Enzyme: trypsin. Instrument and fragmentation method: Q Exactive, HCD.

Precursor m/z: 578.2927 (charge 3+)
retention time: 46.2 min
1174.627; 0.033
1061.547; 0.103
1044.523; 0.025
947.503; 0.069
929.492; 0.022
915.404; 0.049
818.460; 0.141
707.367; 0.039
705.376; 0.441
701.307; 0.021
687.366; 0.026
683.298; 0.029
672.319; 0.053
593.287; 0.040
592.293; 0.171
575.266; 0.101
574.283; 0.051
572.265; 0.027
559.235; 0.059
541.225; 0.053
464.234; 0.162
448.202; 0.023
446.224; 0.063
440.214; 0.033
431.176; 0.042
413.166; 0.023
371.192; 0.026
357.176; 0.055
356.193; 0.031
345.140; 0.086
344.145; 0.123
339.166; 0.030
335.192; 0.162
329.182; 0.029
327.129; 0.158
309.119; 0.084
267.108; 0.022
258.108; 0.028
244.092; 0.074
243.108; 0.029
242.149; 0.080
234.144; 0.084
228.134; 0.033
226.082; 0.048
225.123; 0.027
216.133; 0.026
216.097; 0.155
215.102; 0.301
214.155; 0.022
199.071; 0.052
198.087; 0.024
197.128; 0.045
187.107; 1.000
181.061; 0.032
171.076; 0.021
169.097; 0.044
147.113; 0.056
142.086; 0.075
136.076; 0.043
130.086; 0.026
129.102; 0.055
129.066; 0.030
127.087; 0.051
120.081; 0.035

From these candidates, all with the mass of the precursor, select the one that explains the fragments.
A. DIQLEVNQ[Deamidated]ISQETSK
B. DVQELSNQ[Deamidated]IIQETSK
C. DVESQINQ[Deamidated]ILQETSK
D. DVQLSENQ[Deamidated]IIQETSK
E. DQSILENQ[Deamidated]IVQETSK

C
Tally of matched b and y ions: 6 for A, 12 for B, 16 for C, 12 for D and 6 for E.

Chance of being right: 0.95
Next best: DVESQIN[Deamidated]QILQETSK [0.05]
Fragment assignments (first sequence):
147.113: y1
234.144: y2
335.192: y3
464.234: y4
592.293: y5
705.376: y6
818.460: y7
947.503: y8
1061.547: y9
1174.627: y10
215.102: b2
344.145: b3
431.176: b4
559.235: b5
672.319: b6
915.404: b8
129.102: y1-18
130.086: y1-17
216.133: y2-18
446.224: y4-18
574.283: y5-18
575.266: y5-17
687.366: y6-18
929.492: y8-18
1044.523: y9-17
413.166: b4-18
541.225: b5-18
187.107: a2
198.087: internal SQ-18
214.155: internal QI-28
216.097: internal SQ
228.134: internal IN
242.149: internal QI
244.092: internal NQ[Deamidated]
258.108: internal QE
327.129: internal ESQ-18
329.182: internal SQI
345.140: internal ESQ
356.193: internal QIN
357.176: internal INQ[Deamidated]
371.192: internal LQE